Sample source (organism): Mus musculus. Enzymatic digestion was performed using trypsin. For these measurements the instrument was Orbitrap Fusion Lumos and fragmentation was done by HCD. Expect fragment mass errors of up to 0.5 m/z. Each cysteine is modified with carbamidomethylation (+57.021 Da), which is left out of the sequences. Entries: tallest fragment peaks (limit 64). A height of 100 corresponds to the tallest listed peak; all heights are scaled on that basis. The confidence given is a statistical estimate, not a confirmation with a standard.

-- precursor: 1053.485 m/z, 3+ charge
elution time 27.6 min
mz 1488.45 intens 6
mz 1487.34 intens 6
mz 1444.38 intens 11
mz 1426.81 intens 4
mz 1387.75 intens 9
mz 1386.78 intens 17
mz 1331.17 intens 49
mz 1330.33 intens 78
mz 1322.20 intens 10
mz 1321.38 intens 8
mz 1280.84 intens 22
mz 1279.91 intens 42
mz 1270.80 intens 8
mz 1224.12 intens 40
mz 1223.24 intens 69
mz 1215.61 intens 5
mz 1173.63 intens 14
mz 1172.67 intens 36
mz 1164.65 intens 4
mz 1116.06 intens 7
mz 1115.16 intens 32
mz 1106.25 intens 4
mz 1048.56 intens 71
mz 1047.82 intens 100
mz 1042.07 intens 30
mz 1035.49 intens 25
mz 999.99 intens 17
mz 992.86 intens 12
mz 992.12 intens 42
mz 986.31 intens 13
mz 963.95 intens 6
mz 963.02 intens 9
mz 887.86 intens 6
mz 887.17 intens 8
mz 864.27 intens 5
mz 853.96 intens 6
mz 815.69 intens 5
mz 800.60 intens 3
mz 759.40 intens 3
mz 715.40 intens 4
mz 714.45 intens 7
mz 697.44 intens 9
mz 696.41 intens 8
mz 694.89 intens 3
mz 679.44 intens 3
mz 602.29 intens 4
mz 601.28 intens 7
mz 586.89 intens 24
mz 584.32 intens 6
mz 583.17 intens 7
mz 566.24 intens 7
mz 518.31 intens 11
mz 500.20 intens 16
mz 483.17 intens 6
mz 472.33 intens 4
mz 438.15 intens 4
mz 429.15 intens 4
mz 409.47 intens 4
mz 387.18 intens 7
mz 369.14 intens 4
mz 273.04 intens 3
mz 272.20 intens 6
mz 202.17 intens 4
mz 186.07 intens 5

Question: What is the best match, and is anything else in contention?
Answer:
  ANSNLTLTDTEHENTETDHPSSLQNHPR | very strong, 99%

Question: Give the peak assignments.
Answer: {"186.07": "b2", "272.20": "y2", "369.14": "b4-H2O", "387.18": "b4", "483.17": "b5-NH3", "500.20": "b5", "518.31": "y9^2+", "583.17": "b6-H2O", "586.89": "y10^2+", "601.28": "b6", "694.89": "y12^2+", "696.41": "b7-H2O", "697.44": "b7-NH3", "714.45": "b7", "715.40": "b7 13C", "759.40": "y13^2+", "887.17": "y23^3+", "963.02": "y25^3+ or b26^3+", "992.12": "y26^3+", "999.99": "y17^2+", "1035.49": "y9", "1047.82": "p-H2O^3+", "1115.16": "y19^2+", "1172.67": "y10 or y20^2+", "1223.24": "y21^2+", "1279.91": "y22^2+", "1321.38": "y23-H2O^2+ or y23-NH3^2+", "1330.33": "y23^2+", "1386.78": "y24^2+", "1426.81": "b13", "1444.38": "b26^2+", "1487.34": "y26^2+"}

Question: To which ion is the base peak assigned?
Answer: Assignment for m/z 1047.82: p-H2O^3+, i.e. the whole peptide after loss of water.